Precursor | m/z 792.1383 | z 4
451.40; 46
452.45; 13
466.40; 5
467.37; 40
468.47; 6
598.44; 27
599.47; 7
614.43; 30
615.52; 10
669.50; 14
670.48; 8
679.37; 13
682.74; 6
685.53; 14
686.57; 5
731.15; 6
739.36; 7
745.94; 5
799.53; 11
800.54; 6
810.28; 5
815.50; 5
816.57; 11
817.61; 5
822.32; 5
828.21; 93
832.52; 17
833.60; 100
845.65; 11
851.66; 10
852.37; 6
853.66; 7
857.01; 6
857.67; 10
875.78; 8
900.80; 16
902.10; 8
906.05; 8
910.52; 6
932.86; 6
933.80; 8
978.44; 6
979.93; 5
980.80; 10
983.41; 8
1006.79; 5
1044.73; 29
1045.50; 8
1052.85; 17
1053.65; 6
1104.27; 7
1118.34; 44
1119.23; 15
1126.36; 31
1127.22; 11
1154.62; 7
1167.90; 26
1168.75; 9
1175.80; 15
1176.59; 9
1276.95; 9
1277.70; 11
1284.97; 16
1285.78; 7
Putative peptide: [iTRAQ8plex]-FAM[Oxidation]EPEEFDSDALREFVM[Dioxidation]AFK[iTRAQ8plex]
Estimated probability: 0.85
Modifications: an iTRAQ 8-plex tag on the N-terminus, oxidation on M3, dioxidation on M18 and an iTRAQ 8-plex tag on K21 | Elemental formula: C128[13C]14H213N31[15N]2O44S2 | Error: -1.7 ppm | Matched intensity: 32% | Protein: Protein disulfide-isomerase A4 (Pdia4, A6K0C9)
Ion assignments: 451.40 = y1; 466.40 = y5²⁺; 598.44 = y2; 599.47 = y2 M+1; 669.50 = y3; 799.53 = b4; 800.54 = b4 M+1; 815.50 = y4-NH3; 832.52 = y4; 845.65 = b12²⁺; 875.78 = y12²⁺; 902.10 = b13²⁺; 979.93 = b14²⁺; 1006.79 = y14²⁺; 1044.73 = b15²⁺; 1118.34 = b16²⁺; 1154.62 = b7; 1167.90 = b17²⁺; 1284.97 = b19²⁺

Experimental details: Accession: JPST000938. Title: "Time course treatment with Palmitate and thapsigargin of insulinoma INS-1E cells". The biological source of the sample is Rattus rattus. Conditions of this sample: material: INS-1E insulinoma cells; strain: INS-1E. Proteins were digested with trypsin. The peptide ions were fragmented by CID; the mass spectrometer was LTQ Orbitrap Velos. The fragment scans are low resolution (about ±0.5 m/z).